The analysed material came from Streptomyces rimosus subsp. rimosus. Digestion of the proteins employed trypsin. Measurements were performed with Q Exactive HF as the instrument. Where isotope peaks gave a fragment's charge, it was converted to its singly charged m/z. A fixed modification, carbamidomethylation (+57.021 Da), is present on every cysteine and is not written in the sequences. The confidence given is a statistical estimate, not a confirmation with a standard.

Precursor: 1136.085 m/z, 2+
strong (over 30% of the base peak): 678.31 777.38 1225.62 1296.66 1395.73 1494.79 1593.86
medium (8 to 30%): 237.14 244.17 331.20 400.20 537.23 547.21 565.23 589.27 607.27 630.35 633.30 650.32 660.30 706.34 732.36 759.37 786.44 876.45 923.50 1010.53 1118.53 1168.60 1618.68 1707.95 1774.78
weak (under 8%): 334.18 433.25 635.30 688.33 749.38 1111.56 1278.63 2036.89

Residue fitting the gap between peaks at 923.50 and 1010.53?
Here the gap is 87.03, a match for serine (S) with its residue mass of 87.03.

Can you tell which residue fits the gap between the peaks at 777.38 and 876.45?
Between the peaks lies a gap of 99.07, matching valine (V), for which the residue mass is 99.07.

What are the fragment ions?
y2 +PK 244.17, y3 +S 331.20, y6 +GLE 630.35, y8 +GV 786.44, y9 +H 923.50, y10 +S 1010.53, y12 +GT 1168.60, y13 +G 1225.62, y14 +A 1296.66, y15 +V 1395.73, y16 +V 1494.79, y17 +V 1593.86, b6 565.23, b7 +L 678.31, b8 +V 777.38, b9 +V 876.45, b6-H2O 547.21, b7-H2O 660.30, b8-H2O 759.37, a6 537.23, a7 650.32, a8 749.38, internal GYL 334.18, internal GYLV 433.25

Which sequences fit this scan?
AASDGYLVVVAGGTSHGVGLESPK (high, 99%)

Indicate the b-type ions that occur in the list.
b6, b7, b8 and b9.

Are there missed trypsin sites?
None.